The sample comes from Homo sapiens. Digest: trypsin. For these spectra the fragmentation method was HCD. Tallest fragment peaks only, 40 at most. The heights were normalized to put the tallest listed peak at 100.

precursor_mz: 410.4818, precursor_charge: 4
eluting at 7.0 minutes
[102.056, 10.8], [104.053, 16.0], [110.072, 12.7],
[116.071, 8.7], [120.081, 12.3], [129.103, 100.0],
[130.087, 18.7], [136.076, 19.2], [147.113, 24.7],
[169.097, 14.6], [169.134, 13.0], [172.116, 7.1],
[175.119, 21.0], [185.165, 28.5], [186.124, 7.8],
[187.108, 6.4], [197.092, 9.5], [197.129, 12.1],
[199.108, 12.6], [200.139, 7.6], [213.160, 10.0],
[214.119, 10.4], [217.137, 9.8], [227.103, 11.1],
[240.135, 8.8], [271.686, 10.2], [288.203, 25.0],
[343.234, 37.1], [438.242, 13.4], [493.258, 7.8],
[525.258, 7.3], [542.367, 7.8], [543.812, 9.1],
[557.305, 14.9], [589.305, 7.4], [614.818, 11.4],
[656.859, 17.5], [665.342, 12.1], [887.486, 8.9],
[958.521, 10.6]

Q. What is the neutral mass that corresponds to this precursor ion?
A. Take the m/z, subtract 1.00728, multiply what remains by 4, and you get 1637.898 Da.

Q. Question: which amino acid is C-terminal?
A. It is lysine (K).

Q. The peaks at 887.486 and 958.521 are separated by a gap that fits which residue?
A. Gap 71.035: alanine (A), residue mass 71.037.

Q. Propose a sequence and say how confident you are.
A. IVNPEKATEDAKPVK
Confidence: 0.99

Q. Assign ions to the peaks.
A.
m/z 147.113: y1
m/z 343.234: y3
m/z 542.367: y5
m/z 271.686: y5 2+
m/z 887.486: y8
m/z 958.521: y9
m/z 543.812: y10 2+
m/z 656.859: y12 2+
m/z 438.242: y12 3+
m/z 213.160: b2
m/z 129.103: y1-H2O
m/z 130.087: y1-NH3
m/z 185.165: a2
m/z 102.056: imm E

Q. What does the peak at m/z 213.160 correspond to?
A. The signal at m/z 213.160 is annotated b2: the first 2 residues (IV), charge 1+.

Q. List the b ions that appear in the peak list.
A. b2.

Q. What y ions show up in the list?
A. y1, y3, y5, y8, y9, y10 and y12.

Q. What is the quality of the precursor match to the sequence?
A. Compared with the calculated m/z (410.4820), the error amounts to -0.5 ppm.